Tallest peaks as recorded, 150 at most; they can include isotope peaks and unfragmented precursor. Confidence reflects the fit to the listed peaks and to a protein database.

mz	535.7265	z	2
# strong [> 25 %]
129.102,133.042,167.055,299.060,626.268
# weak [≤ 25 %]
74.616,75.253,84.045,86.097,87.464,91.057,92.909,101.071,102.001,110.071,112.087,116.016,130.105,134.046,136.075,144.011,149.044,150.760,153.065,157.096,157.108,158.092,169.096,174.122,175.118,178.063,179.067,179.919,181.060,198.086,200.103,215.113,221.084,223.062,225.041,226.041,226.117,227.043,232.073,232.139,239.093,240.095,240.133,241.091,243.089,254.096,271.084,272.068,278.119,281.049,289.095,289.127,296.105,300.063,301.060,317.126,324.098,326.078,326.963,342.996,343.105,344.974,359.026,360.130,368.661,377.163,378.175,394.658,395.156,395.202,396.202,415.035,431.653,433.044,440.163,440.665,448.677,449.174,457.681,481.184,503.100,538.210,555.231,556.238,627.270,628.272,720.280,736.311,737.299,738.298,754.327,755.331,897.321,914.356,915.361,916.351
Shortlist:
#1 GVC[+57.0215]QAC[+57.0215]YGR	near certain
Modifications: carbamidomethylation on C3 and carbamidomethylation on C6 | Elemental formula: C42H67N15O14S2 | Theoretical neutral mass: 1069.4433 Da | Mass error: -4.6 ppm | Intensity explained: 43% | Bond coverage: 7 of 8 | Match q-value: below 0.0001 | Observed mass: 1069.438 Da | Residues whose order the peaks leave open: G1-V2
Assignments:
m/z 84.045: immonium Q-NH3
m/z 101.071: immonium Q
m/z 112.087: immonium R-NH3
m/z 129.102: a2
m/z 130.105: a2 isotope
m/z 133.042: immonium C(cam)
m/z 134.046: immonium C(cam) isotope
m/z 136.075: immonium Y
m/z 157.096: b2
m/z 157.108: y1-H2O
m/z 158.092: y1-NH3
m/z 175.118: y1
m/z 215.113: y2-NH3
m/z 232.139: y2
m/z 278.119: y4²⁺
m/z 317.126: b3
m/z 360.130: int. C[+57.0215]QA
m/z 378.175: y3-NH3
m/z 395.202: y3
m/z 396.202: y3 isotope
m/z 457.681: y7²⁺
m/z 538.210: y4-NH3
m/z 555.231: y4
m/z 556.238: y4 isotope
m/z 626.268: y5
m/z 627.270: y5 isotope
m/z 628.272: y5 2nd isotope
m/z 737.299: y6-NH3
m/z 738.298: y6-NH3 isotope
m/z 754.327: y6
m/z 755.331: y6 isotope
m/z 897.321: y7-NH3
m/z 914.356: y7
m/z 915.361: y7 isotope

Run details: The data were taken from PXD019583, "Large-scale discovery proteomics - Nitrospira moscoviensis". The sample comes from Nitrospira moscoviensis. Experimental condition: run type: fraction series; strain: M-1; genome: NZ_CP011801.1; material: cells; medium: NOB mineral salts medium with nitrite; setting: membrane bioreactor, steady state; extract: soluble protein fraction, high pH reversed-phase fractionated; fraction: high pH fraction 8. Protease for the digest: trypsin. Recorded on Q Exactive.